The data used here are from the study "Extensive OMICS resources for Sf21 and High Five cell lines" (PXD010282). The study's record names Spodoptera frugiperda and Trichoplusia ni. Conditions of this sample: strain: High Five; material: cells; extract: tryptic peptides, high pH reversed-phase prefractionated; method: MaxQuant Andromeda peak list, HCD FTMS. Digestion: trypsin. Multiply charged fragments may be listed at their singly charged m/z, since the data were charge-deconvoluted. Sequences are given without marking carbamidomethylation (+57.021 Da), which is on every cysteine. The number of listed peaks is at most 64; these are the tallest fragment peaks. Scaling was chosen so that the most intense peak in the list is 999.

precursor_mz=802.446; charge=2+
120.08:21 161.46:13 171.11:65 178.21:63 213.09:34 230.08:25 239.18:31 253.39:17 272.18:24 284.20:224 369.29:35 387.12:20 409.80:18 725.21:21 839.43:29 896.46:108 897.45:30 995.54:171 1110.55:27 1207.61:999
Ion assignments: 272.18 [y2 +PR]; 839.43 [y7]; 896.46 [y8 +G]; 995.54 [y9 +V]; 1110.55 [y10 +D]; 1207.61 [y11 +P]; 171.11 [b2 +IG]; 284.20 [b3 +L]; 213.09 [internal PD]; 120.08 [imm F]
Assignment: IGLIPDVGGSYFLPR
P(correct): 0.99
Other possibilities: n/a
Modifications: none
Chemical formula: C76H118N18O20
Calculated monoisotopic mass: 1602.8770 Da
Cleavages seen: 8 of 14
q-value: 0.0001
Source protein: 3-hydroxyisobutyryl-CoA hydrolase, mitochondrial (LOC113501448, A0A7E5WCM0)
Precursor neutral mass: 1602.877 Da
Order not fixed by the main ion series: I1-G2, G9-L13, P14-R15